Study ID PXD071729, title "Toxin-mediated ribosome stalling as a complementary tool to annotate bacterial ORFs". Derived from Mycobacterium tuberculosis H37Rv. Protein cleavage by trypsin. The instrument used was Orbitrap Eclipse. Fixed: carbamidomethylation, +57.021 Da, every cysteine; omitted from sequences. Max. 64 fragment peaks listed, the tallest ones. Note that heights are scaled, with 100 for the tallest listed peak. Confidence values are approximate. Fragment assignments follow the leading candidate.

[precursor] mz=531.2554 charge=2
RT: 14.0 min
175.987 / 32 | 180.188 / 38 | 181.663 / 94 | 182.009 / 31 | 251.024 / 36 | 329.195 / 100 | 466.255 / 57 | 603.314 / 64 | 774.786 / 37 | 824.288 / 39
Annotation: y3 = 329.195 | y4 = 466.255 | y5 = 603.314
Matches:
1. SYAHHHPGR (0.90)
Modifications: none
Molecular formula: C46H64N18O12
Measured neutral mass: 1060.496 Da